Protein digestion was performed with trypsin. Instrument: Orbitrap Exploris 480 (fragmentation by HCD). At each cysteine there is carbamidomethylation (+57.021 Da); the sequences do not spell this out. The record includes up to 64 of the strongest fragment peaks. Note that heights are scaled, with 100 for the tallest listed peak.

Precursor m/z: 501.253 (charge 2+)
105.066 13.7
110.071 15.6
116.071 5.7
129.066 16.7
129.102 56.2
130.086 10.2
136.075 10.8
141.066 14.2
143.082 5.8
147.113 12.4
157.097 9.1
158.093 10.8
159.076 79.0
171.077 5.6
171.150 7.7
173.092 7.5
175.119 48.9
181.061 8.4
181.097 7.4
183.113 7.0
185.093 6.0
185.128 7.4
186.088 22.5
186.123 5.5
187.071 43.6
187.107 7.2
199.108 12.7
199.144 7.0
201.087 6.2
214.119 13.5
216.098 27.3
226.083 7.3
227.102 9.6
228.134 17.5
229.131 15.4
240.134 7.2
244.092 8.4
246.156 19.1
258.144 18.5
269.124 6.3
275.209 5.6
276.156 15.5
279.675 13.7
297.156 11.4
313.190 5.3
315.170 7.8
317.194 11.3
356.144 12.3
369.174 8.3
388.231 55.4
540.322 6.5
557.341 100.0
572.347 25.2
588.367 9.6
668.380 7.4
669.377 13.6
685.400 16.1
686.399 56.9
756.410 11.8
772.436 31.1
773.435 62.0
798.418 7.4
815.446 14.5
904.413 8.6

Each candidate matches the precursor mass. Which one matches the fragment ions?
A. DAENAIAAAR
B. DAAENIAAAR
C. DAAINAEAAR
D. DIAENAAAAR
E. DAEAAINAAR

Chosen: A (DAENAIAAAR). Series b and y, matched ions: 8 for A, 6 for B, 5 for C, 4 for D and 6 for E.

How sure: 99%
Fragment assignments:
ion	m/z
y1-NH3+	158.093
a2+	159.076
y1+	175.119
b2+	187.071
internal AAA	214.119
y2-NH3+	229.131
y2+	246.156
y3+	317.194
y4+	388.231
y6+	572.347
y7-NH3+	669.377
y7+	686.399
y8-NH3+	798.418
y8+	815.446
Likely co-fragmented peptide: AGVSQPTIAR (2+), giving b2+ 129.066, b3+ 228.134, y5+ 557.341, y6+ 685.400, y7+ 772.436